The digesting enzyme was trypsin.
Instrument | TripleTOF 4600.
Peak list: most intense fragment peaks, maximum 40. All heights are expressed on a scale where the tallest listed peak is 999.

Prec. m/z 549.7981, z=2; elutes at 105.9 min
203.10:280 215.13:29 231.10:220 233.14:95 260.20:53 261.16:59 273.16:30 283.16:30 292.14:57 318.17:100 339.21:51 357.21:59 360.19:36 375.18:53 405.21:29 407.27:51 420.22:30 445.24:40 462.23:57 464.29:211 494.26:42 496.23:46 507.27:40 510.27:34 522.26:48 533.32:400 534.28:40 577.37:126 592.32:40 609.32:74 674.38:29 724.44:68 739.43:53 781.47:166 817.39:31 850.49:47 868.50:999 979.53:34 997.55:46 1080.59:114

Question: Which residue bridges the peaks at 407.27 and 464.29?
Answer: A difference of 57.02 is observed; it matches glycine (G), residue mass 57.02.

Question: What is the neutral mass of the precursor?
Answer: The neutral mass is 1097.582 Da, from (m/z − 1.00728) × 2.

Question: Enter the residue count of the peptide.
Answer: Residues: 10.

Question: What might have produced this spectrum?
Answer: TESGFIGFIK
Conf.: confident
Other contenders: n/a

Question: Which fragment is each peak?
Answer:
203.10,a2
231.10,b2
261.16,internal-FI
407.27,y3
464.29,y4
577.37,y5
724.44,y6
781.47,y7
850.49,y8-H2O
868.50,y8
979.53,y9-H2O
997.55,y9

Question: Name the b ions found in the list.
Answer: b2.

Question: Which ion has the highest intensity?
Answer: At m/z 868.50 the ion is y8, which denotes the last 8 residues (SGFIGFIK), charge 1+.

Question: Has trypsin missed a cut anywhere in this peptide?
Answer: No missed cleavages.